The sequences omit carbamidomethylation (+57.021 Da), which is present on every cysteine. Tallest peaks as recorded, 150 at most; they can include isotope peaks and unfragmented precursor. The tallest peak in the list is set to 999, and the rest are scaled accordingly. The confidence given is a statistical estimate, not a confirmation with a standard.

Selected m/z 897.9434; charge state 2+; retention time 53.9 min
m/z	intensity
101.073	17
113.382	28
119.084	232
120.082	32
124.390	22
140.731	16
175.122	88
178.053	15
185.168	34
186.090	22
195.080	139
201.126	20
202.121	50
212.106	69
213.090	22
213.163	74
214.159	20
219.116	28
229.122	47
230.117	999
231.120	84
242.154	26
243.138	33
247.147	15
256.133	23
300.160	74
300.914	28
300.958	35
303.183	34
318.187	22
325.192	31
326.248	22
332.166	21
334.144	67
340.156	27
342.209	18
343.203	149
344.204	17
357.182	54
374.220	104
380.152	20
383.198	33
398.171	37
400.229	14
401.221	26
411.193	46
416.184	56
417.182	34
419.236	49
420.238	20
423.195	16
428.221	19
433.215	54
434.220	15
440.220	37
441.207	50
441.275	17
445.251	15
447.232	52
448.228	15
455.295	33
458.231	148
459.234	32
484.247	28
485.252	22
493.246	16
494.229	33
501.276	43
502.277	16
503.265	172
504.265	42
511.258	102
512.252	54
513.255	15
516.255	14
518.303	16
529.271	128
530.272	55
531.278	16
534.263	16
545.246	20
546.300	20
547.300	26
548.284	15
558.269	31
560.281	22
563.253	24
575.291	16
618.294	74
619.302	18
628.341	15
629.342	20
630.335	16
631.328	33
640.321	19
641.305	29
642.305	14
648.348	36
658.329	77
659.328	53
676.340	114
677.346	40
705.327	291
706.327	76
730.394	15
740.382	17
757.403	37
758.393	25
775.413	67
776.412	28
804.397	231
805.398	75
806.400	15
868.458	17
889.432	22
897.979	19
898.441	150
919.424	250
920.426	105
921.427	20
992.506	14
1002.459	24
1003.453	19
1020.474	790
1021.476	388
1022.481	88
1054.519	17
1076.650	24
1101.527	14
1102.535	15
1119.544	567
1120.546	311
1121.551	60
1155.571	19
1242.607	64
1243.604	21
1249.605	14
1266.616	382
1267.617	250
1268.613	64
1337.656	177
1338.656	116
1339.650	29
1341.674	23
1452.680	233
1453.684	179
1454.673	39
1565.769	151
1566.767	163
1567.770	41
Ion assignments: 101.07: Q immonium, 120.08: F immonium, 175.12: y1, 201.13: VT internal, 202.12: a2, 212.11: b2-H2O, 213.09: b2-NH3, 214.16: QL-CO internal, 219.12: AF internal, 229.12: LD internal, 230.12: b2, 231.12: b2 isotope, 242.15: QL internal, 247.15: FV internal, 300.16: LDA internal, 303.18: y2, 318.19: AFV internal, 325.19: b3-H2O, 334.14: DAF internal, 343.20: b3, 344.20: b3 isotope, 357.18: QLD internal, 374.22: y3, 419.24: AFVT internal, 420.24: AFVT internal isotope, 428.22: QLDA internal, 433.22: DAFV internal, 434.22: DAFV internal isotope, 440.22: b4-H2O, 441.21: b4-NH3, 447.23: LDAF internal, 458.23: b4, 459.23: b4 isotope, 485.25: y4-H2O, 501.28: a5, 502.28: a5 isotope, 503.27: y4, 504.27: y4 isotope, 511.26: b5-H2O, 529.27: b5, 530.27: b5 isotope, 531.28: b5 2nd isotope, 560.28: y10^2, 618.29: y5, 619.30: y5 isotope, 648.35: a6, 658.33: b6-H2O, 659.33: b6-H2O isotope, 676.34: b6, 677.35: b6 isotope, 705.33: y6, 706.33: y6 isotope, 757.40: b7-H2O, 775.41: b7, 776.41: b7 isotope, 804.40: y7, 805.40: y7 isotope, 806.40: y7 2nd isotope, 889.43: precursor-NH3^2, 919.42: y8, 920.43: y8 isotope, 921.43: y8 2nd isotope, 1002.46: y9-H2O, 1020.47: y9, 1021.48: y9 isotope, 1022.48: y9 2nd isotope, 1101.53: y10-H2O, 1102.54: y10-H2O isotope, 1119.54: y10, 1120.55: y10 isotope, 1121.55: y10 2nd isotope, 1266.62: y11, 1267.62: y11 isotope, 1268.61: y11 2nd isotope, 1337.66: y12, 1338.66: y12 isotope, 1339.65: y12 2nd isotope, 1452.68: y13, 1453.68: y13 isotope, 1565.77: y14, 1566.77: y14 isotope, 1567.77: y14 2nd isotope
Candidate sequences: {"TQLDAFVTDVSDEAQR": 0.99}
Elemental formula: C75H119N21O30
Monoisotopic mass: 1793.8432 Da
Precursor error: +16.2 ppm
Matched intensity: 81%
Backbone bonds with an ion: 14 of 15
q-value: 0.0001
Neutral mass: 1793.872 Da
Residues the ladder does not order: T1-Q2

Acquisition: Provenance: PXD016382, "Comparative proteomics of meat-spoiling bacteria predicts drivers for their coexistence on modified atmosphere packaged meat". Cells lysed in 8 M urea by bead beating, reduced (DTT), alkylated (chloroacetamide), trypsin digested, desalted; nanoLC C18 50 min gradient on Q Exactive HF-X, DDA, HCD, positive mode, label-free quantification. Sample conditions: material: bacterial cells; medium: meat simulation medium; time: exponential growth phase. Protease: trypsin. Fragment spectra were generated by HCD and measured on Q Exactive HF-X.